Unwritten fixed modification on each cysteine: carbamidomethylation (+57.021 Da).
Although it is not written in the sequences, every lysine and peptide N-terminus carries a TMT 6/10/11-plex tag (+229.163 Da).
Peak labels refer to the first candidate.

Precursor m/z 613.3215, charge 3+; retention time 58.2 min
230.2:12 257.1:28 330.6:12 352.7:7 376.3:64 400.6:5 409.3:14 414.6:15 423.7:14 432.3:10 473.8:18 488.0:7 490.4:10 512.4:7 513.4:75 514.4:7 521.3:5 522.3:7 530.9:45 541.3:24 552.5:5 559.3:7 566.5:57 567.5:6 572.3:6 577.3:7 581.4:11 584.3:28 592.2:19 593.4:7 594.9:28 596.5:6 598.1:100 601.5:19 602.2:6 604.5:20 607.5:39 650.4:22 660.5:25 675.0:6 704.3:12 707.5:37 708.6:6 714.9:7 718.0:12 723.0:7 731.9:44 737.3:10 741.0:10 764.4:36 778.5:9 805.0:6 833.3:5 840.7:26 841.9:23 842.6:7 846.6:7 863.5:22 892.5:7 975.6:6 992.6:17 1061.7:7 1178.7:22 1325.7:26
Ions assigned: 376.3 y1 | 432.3 b6++ | 488.0 b7-H2O++ | 513.4 y2 | 514.4 y2 isotope | 521.3 b2 | 566.5 y8++ | 594.9 y9++ | 607.5 prec-H2O+++ | 650.4 b3 | 660.5 y3 | 707.5 b4 | 708.6 b4 isotope | 723.0 b11-H2O++ | 731.9 b11++ | 764.4 b5 | 846.6 y5 | 863.5 b6 | 975.6 y6 | 992.6 b7 | 1178.7 b9 | 1325.7 b10
Possible identities:
* YQEGGVES[+27.9949]AFHK (80%)
Measured neutral mass: 1836.943 Da

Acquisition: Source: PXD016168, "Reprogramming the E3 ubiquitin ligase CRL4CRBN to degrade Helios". The sample comes from Homo sapiens. Sample conditions: run type: fraction series; strain: Jurkat; material: cells; health: T-cell acute lymphoblastic leukemia cell line; time: 4 hours; tmt channels: vehicle (DMSO) x3, ALV1 1 µM, ALV2 1 µM; fraction: 16. Proteolysis: trypsin. MS2 spectra: CID, acquired on Orbitrap Fusion Lumos. The fragment scans are low resolution (about ±0.5 m/z).